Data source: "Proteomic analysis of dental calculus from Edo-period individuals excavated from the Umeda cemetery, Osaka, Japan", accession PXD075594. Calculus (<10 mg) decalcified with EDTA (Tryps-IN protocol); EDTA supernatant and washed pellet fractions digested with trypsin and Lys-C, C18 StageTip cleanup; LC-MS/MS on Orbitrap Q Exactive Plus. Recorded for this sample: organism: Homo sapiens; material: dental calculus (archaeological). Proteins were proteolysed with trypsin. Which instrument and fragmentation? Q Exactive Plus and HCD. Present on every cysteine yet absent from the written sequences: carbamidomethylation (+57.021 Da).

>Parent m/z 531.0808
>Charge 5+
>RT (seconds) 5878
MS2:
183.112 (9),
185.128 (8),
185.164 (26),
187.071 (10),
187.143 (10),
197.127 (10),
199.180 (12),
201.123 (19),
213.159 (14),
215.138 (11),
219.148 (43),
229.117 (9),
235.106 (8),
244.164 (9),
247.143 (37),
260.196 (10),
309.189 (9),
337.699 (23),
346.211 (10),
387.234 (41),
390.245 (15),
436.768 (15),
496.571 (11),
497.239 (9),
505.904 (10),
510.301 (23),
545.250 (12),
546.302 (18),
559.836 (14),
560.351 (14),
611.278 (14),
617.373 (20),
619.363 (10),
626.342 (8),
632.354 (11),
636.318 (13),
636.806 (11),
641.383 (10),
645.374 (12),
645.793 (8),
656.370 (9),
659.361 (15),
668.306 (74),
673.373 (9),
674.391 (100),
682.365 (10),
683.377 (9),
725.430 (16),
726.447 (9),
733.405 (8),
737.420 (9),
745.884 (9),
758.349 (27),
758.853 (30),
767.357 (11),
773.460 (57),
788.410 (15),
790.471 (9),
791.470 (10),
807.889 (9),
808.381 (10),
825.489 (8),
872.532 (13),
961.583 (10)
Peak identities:
390.25  y3+ +SRK
560.35  y5+ +GI
617.37  y6+ +G
309.19  y6++
674.39  y7+ +G
337.70  y7++
773.46  y8+ +V
387.23  y8++
872.53  y9+ +V
436.77  y9++
510.30  y10++ +F
559.84  y11++ +V
668.31  b10++
767.36  b12++ +PT
183.11  b2-CH4SO+
758.35  b12-H2O++
807.89  b13-H2O++
808.38  b13-NH3++
201.12  int(TV)
219.15  int(VF-CO)
247.14  int(VF)
346.21  int(VFV)
546.30  int(ERLF)
758.85  b12-H2O++ isotope
Proposed peptide: VM(+15.99)HEYERLFNPTVFVVGGGISRK
Certainty: 0.90
Modifications: oxidation on M2
Elemental formula: C120H187N33O33S
Calculated monoisotopic mass: 2650.3690 Da
Share of listed intensity explained: 60%
Bonds covered: 9 of 22
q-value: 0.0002
Residues whose order the peaks leave open: V1-N10, P11-T12, G19-I20, S21-K23